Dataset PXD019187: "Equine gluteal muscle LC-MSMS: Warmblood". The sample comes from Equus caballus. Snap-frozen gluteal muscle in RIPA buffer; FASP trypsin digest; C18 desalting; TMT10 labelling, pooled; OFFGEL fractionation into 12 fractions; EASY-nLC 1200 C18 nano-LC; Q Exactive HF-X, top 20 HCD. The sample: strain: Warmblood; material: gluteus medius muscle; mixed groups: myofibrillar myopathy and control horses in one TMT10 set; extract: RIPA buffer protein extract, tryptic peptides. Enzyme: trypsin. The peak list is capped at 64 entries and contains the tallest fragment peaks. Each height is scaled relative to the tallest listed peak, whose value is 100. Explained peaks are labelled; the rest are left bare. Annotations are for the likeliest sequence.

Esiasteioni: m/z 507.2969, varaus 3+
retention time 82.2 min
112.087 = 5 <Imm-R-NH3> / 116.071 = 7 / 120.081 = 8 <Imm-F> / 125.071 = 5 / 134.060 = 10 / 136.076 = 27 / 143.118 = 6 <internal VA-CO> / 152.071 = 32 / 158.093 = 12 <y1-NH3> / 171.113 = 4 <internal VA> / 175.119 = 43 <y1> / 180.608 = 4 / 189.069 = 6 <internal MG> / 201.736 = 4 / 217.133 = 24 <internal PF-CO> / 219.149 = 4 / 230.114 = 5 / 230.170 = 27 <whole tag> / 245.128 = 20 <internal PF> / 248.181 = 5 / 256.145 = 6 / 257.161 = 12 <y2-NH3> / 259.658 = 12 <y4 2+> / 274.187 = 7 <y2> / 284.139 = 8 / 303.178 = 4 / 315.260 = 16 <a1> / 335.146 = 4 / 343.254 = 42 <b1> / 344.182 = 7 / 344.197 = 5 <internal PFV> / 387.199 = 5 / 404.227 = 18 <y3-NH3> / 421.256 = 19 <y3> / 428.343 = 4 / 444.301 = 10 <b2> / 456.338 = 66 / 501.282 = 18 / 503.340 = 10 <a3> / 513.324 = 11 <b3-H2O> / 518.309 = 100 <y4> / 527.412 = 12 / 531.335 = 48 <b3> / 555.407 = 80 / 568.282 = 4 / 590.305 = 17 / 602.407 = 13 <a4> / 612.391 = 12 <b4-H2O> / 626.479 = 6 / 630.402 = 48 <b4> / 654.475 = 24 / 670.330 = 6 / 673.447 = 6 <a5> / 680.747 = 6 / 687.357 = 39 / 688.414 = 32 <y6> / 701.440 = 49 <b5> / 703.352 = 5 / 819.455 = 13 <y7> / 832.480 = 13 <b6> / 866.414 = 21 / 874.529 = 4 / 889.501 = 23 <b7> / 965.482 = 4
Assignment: [TMT6plex]-LTSVAMGIPFVR
Chance of being right: 99%
Matched intensity: 60%
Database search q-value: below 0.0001
Measured neutral mass: 1518.869 Da
Stretches of unproven order: none